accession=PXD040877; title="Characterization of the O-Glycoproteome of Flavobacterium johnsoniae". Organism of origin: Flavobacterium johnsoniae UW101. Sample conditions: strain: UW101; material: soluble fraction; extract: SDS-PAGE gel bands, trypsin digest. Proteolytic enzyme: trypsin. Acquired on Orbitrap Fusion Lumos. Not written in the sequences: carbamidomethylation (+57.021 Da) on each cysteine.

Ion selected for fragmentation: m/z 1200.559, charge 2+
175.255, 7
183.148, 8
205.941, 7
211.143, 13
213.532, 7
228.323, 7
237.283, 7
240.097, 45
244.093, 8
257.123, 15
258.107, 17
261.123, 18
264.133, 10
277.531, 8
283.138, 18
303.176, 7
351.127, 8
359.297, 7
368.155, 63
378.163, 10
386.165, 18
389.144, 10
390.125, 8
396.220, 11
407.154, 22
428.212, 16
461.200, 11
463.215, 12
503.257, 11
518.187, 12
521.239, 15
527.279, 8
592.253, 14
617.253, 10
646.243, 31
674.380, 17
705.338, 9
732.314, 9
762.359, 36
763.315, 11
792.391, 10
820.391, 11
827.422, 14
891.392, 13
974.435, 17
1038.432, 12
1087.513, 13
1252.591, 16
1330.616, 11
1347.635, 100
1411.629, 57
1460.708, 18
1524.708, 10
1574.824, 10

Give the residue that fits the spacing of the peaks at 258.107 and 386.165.
A difference of 128.058 is observed; it matches glutamine (Q), residue mass 128.059.

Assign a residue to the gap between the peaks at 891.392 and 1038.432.
Observed difference: 147.040. Matching residue: methionine (M) with oxidation. Residue mass: 147.035.

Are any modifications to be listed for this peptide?
Yes, it carries oxidation on M12.

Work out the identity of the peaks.
463.215  y4
592.253  y5
705.338  y6
762.359  y7
891.392  y8
1038.432  y9
1411.629  y12
1524.708  y13
258.107  b2
386.165  b3
763.315  b6
974.435  y9-CH4SO
1087.513  y10-CH4SO
1347.635  y12-CH4SO
1460.708  y13-CH4SO
240.097  b2-H2O
368.155  b3-H2O
646.243  b5-H2O
378.163  internal YDV
407.154  internal QYD
521.239  internal PYIM(ox)

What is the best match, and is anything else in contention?
EQQYDVIIPYIM(ox)EGLESNDK
How sure: 0.99